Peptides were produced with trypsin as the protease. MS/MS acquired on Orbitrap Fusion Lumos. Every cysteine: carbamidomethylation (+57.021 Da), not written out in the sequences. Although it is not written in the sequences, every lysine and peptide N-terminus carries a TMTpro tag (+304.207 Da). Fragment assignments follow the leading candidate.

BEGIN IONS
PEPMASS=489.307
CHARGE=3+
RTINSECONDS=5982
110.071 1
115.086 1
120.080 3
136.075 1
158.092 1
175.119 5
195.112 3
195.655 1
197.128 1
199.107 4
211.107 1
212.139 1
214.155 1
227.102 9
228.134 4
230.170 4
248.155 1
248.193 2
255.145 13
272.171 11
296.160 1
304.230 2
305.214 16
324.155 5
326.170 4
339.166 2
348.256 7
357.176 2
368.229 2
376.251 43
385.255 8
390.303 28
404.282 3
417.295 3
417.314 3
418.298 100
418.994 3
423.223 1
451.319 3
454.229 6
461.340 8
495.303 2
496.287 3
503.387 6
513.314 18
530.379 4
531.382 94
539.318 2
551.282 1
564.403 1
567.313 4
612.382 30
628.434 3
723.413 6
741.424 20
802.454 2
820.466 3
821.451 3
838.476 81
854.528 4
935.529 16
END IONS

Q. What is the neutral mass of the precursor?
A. Subtract 1.00728 from the m/z and multiply the result by 3: 1464.899 Da.

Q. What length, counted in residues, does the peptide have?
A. The peptide is 10 residues long.

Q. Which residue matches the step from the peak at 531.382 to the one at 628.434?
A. Delta = 97.052; match: proline (P) (residue mass 97.053).

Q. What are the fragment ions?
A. 418.30 (b1); 531.38 (b2); 838.48 (y7); 612.38 (y5); 390.30 (a1); 741.42 (y6); 513.31 (y4); 935.53 (y8); 305.21 (intact tag); 255.15 (y2-NH3); 272.17 (y2); 227.10 (int(PE)); 385.26 (y3); 454.23 (int(PEVQ)); 723.41 (y6-H2O); 503.39 (a2); 324.16 (int(PPE)); 175.12 (y1); 854.53 (b5); 326.17 (int(PEV)); 199.11 (int(PE-CO)); 228.13 (int(VQ)); 567.31 (int(PEVQL)); 496.29 (y4-NH3); 820.47 (y7-H2O); 195.11 (int(PP)); 821.45 (y7-NH3); 628.43 (b3); 495.30 (y4-H2O); 368.23 (y3-NH3); 339.17 (int(EVQ-H2O)); 357.18 (int(EVQ)); 158.09 (y1-NH3); 551.28 (int(PPEVQ)); 423.22 (int(PPEV))

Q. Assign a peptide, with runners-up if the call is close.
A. ILPPEVQLPR - 99%

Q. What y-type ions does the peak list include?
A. y1, y2, y3, y4, y5, y6, y7 and y8.

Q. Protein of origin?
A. FAT atypical cadherin 1 (Fat1, A0A1L1SQU7), residues 2718 to 2727.

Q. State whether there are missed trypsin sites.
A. Count: 0.

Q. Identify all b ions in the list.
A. b1, b2, b3 and b5.